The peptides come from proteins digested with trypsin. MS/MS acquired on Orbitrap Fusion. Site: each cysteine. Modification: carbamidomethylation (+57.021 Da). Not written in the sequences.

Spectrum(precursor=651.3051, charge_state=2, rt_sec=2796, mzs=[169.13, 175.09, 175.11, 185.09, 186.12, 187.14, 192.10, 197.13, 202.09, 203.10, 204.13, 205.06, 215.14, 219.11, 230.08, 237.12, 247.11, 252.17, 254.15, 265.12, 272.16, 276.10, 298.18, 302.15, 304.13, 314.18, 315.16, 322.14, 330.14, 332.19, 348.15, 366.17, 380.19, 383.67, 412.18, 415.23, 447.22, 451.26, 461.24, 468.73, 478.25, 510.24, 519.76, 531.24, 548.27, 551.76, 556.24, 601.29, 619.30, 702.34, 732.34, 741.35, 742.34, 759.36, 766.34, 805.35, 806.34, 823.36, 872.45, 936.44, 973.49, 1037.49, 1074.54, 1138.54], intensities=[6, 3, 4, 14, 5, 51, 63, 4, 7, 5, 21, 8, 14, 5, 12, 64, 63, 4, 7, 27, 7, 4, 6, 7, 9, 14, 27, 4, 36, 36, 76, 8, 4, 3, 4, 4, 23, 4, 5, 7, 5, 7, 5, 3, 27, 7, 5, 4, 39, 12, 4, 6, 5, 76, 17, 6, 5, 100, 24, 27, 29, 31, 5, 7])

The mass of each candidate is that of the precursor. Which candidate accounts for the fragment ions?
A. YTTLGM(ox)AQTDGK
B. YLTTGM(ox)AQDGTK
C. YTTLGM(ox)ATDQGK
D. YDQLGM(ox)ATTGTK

It is C, YTTLGM(ox)ATDQGK.

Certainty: 99%
Annotation: 175.11: TT-CO internal, 185.09: TT-H2O internal, 186.12: y2-H2O, 187.14: TL-CO internal, 197.13: TL-H2O internal, 203.10: TT internal, 204.13: y2, 205.06: GM(ox) internal, 215.14: TL internal, 237.12: a2, 247.11: b2-H2O, 254.15: TLG-H2O internal, 265.12: b2, 272.16: TLG internal, 276.10: GM(ox)A internal, 314.18: y3-H2O, 315.16: y3-NH3, 332.19: y3, 348.15: b3-H2O, 366.17: b3, 380.19: y8-CH4SO++, 383.67: y7++, 412.18: y8++, 447.22: y4, 461.24: b4-H2O, 468.73: y9++, 510.24: y10-H2O++, 531.24: y5-NH3, 548.27: y5, 601.29: y6-H2O, 619.30: y6, 702.34: y7-CH4SO, 759.36: y8-CH4SO, 766.34: y7, 805.35: y8-H2O, 806.34: y8-NH3, 823.36: y8, 872.45: y9-CH4SO, 936.44: y9, 973.49: y10-CH4SO, 1037.49: y10, 1074.54: y11-CH4SO, 1138.54: y11